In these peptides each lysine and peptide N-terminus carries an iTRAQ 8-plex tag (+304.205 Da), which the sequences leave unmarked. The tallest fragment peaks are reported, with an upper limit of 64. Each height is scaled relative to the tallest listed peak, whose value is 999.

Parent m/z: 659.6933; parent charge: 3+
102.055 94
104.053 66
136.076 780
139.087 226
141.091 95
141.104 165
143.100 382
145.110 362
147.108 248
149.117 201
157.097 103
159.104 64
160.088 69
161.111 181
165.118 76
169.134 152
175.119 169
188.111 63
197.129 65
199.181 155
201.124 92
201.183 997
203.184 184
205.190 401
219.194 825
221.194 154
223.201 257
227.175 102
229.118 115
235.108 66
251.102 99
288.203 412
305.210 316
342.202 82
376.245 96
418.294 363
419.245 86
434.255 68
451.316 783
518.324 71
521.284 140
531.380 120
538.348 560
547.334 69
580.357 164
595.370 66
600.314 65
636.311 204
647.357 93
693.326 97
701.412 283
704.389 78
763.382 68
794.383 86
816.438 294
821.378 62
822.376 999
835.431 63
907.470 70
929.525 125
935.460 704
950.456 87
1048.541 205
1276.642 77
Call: TDDGEILLDYSK [99%]
Formula: C73[13C]14H141N19[15N]2O30; Theoretical neutral mass: 1976.0564 Da; Intensity explained: 42%; Observed mass: 1976.058 Da
Fragment matches: 102.06 is immonium E, 136.08 is immonium Y, 305.21 is cleaved tag, 342.20 is y3-H2O++, 451.32 is y1, 521.28 is b2, 538.35 is y2, 636.31 is b3, 693.33 is b4, 701.41 is y3, 794.38 is a5, 816.44 is y4, 822.38 is b5, 907.47 is a6, 929.53 is y5, 935.46 is b6, 1048.54 is b7, 1276.64 is b9

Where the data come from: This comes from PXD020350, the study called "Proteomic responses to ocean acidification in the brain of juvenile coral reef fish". Taxonomy: Acanthochromis polyacanthus. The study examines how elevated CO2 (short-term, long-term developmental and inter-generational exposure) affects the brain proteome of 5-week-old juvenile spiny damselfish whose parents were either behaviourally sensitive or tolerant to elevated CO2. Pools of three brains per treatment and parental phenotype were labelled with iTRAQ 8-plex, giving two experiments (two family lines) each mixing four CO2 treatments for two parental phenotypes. Digestion of the proteins employed trypsin. Mass spectrometer used: Q Exactive HF.